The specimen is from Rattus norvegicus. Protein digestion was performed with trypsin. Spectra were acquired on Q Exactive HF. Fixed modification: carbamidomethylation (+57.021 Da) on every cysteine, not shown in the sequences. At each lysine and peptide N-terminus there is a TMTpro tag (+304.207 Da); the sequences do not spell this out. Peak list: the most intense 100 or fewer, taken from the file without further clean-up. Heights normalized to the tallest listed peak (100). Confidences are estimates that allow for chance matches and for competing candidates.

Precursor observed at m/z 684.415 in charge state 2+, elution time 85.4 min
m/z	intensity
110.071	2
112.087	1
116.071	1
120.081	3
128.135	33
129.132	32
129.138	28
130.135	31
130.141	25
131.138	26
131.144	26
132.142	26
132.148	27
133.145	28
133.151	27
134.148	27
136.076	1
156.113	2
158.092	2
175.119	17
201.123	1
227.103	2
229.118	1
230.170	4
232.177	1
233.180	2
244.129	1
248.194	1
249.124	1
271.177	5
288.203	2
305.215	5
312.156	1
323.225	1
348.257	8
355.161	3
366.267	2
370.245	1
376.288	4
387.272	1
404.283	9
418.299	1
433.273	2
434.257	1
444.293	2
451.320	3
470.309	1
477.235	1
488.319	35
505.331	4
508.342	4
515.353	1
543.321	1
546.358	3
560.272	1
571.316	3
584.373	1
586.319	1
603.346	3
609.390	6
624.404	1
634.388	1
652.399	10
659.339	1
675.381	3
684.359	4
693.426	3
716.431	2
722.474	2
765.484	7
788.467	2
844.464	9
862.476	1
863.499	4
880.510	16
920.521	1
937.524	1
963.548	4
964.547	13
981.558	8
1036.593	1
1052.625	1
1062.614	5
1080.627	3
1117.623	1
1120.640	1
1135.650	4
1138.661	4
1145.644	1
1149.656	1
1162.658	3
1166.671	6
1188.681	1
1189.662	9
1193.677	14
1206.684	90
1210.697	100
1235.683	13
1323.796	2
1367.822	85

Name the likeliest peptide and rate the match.
1. VTFIDTVLR - 99%

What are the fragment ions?
p: 1367.822
y4: 488.319
tag reporter: 128.135
tag reporter: 129.132
tag reporter: 130.135
tag reporter: 133.145
tag reporter: 129.138
tag reporter: 132.148
tag reporter: 134.148
tag reporter: 133.151
tag reporter: 132.142
tag reporter: 131.138
tag reporter: 131.144
tag reporter: 130.141
y1: 175.119
b5: 880.510
y8: 964.547
b3: 652.399
b1: 404.283
b6: 981.558
b4: 765.484
whole tag: 305.215
b7-H2O: 1062.614
y2-NH3: 271.177
a1: 376.288
b2: 505.331
y7: 863.499
b6-H2O: 963.548
y5: 603.346
b7: 1080.627
F immonium: 120.081
y1-NH3: 158.092
y2: 288.203
y6: 716.431
y5-NH3: 586.319
y3: 387.272
internal TFID: 477.235
y4-H2O: 470.309
R-NH3 immonium: 112.087
b3-H2O: 634.388
a3: 624.404
y3-NH3: 370.245
a7: 1052.625

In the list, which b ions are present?
b1, b2, b3, b4, b5, b6 and b7.